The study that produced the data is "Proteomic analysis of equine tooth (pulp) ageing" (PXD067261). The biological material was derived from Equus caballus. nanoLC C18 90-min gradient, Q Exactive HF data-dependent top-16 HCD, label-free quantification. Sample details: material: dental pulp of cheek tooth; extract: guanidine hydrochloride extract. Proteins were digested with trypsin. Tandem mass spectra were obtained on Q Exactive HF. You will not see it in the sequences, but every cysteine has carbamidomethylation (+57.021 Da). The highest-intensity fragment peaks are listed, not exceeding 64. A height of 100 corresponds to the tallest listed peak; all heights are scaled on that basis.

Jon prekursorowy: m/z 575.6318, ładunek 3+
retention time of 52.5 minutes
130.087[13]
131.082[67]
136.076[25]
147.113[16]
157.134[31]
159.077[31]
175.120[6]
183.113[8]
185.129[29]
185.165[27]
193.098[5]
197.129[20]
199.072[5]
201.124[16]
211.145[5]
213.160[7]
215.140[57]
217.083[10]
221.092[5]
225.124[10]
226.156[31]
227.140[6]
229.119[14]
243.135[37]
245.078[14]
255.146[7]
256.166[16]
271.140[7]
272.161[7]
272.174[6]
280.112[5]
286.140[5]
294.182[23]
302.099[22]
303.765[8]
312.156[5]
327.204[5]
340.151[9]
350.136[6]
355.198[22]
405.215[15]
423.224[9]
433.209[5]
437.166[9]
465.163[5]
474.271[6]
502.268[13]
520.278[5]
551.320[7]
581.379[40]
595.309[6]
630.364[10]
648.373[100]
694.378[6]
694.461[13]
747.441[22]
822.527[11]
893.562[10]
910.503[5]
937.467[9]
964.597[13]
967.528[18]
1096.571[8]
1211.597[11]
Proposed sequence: SALELDEGYVPKEFK [secure]
Monoisotopic mass: 1723.8669 Da; Precursor error: +3.9 ppm; Cleavages seen: 12 of 14; From protein: Albumin (ALB, P35747); Protein positions: 512-526; Taxon: Equus caballus; Precursor neutral mass: 1723.874 Da; Termini: one end was not made by the enzyme; Stretches of unproven order: S1-A2, E4-L5
Assigned peaks: y1 = 147.113, y2 = 294.182, y3 = 423.224, y4 = 551.320, y5 = 648.373, y6 = 747.441, y7 = 910.503, y8 = 967.528, y9 = 1096.571, y10 = 1211.597, b2 = 159.077, b3 = 272.161, y1-NH3 = 130.087, y3-H2O = 405.215, y5-H2O = 630.364, a2 = 131.082, internal DEG = 302.099, internal EGY = 350.136, internal PKE = 355.198, internal DEGY = 465.163, internal PKEF = 502.268, Imm-Y = 136.076